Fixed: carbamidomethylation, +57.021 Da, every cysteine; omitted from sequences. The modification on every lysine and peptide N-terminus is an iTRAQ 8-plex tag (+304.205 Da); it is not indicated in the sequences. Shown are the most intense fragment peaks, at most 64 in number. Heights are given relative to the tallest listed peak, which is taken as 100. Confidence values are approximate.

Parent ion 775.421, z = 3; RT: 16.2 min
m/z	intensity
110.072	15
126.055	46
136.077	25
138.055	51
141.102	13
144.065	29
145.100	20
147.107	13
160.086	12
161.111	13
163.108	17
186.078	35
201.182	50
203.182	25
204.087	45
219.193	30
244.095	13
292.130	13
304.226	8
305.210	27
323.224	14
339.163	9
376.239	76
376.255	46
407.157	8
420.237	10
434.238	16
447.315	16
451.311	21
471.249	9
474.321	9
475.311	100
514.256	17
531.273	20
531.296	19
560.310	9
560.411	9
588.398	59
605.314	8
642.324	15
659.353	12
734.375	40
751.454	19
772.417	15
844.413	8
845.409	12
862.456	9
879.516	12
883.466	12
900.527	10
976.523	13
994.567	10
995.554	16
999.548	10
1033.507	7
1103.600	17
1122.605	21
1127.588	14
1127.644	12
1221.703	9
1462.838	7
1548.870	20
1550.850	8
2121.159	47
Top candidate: AVIYQDQVQIQPGTTR plus O-linked sugar of composition HexNAc1 (+203.079 Da), site not determined (confidence 90%)
Precursor neutral mass: 2323.241 Da
Fragment ions: 434.238 = y4, 531.296 = y5, 659.353 = y6, 772.417 = y7, 999.548 = y9, 376.255 = b1, 475.311 = b2, 588.398 = b3, 751.454 = b4, 879.516 = b5, 994.567 = b6, 1122.605 = b7, 1462.838 = b10, 514.256 = y5-NH3, 642.324 = y6-NH3, 883.466 = y8-NH3, 976.523 = b6-H2O, 447.315 = a2, 560.411 = a3, 138.055 = oxonium HexNAc fragment, 144.065 = oxonium HexNAc fragment, 186.078 = oxonium HexNAc-H2O, 204.087 = oxonium HexNAc, 2121.159 = Y0, 292.130 = int(YQ), 407.157 = int(YQD), 136.077 = immonium Y, 305.210 = whole tag

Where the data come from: Organism(s): Arachis hypogaea. Sample details: run type: fraction series; material: shell; extract: high-pH reversed-phase peptide fraction; itraq channels: mixed treatment conditions. Protease used: trypsin. Which instrument? TripleTOF 5600.